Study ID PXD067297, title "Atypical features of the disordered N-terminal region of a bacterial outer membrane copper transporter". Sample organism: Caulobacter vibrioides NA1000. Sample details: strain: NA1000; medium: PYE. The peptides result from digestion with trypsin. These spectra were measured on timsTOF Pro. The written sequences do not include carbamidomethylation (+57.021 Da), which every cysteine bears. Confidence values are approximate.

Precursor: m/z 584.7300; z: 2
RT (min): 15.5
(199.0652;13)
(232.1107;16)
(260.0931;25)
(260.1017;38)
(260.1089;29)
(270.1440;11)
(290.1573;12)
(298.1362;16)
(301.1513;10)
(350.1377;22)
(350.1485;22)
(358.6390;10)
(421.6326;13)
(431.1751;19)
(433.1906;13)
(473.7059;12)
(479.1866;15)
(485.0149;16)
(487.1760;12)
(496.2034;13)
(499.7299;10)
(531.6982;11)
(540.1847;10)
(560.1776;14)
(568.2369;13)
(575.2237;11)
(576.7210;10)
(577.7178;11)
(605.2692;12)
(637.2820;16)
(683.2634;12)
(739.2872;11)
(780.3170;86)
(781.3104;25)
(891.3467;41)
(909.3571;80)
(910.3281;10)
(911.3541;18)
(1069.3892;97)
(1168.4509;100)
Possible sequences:
1) VCEPDHPDAE - 99%
PTMs: only the fixed ones
Calculated mass: 1167.4503 Da
Explained intensity: 57%
Observed mass: 1167.445 Da
Annotation:
  1168.4509 precursor
  1069.3892 y9
  780.3170 y7
  909.3571 y8
  891.3467 y8-H2O
  260.1089 b2
  350.1485 int. PDH
  431.1751 y4
  232.1107 a2
  479.1866 int. EPDH
  568.2369 y5
  683.2634 y6